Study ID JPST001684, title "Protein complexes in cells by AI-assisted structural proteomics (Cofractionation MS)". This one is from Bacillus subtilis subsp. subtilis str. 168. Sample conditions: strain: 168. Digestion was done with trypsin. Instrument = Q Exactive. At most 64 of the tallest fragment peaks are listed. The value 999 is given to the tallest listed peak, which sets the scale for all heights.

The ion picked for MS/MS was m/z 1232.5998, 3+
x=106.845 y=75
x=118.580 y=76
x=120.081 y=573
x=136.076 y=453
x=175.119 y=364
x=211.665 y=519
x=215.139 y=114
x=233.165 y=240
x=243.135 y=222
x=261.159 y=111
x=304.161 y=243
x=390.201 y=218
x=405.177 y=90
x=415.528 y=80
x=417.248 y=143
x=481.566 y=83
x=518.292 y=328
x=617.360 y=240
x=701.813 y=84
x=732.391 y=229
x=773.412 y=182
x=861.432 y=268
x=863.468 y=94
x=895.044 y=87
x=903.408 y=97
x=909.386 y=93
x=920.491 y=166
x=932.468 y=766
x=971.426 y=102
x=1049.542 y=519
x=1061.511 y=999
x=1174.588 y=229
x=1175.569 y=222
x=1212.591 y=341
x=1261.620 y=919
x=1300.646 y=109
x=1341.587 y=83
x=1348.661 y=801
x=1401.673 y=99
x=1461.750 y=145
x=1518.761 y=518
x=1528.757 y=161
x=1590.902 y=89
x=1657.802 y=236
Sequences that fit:
1. RLGFGELFEYSTQEFLEMGLSSLEAEDVTLER (confidence 0.99)
Modifications: none
Elemental formula: C164H251N39O56S
Bonds covered: 19 of 31
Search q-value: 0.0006
Source protein: Probable oxidoreductase YyaE (yyaE, P37519)
Protein positions: 461-492
Species: Bacillus subtilis
Order taken from the database: R1-F8, S11-Q13, F15-M18
Peaks accounted for:
- 1061.511: y9
- 1261.620: y11
- 1348.661: y12
- 932.468: y8
- 120.081: imm(F)
- 1049.542: b9
- 1518.761: y14
- 136.076: imm(Y)
- 175.119: y1
- 1212.591: b10
- 518.292: y4
- 861.432: y7
- 304.161: y2
- 233.165: LF-CO internal
- 617.360: y5
- 1657.802: b14
- 732.391: y6
- 1174.588: y10
- 243.135: EL internal
- 390.201: ELF internal
- 920.491: b8
- 1528.757: b13
- 1461.750: y13
- 417.248: y3
- 215.139: TL internal
- 261.159: LF internal
- 405.177: QEF internal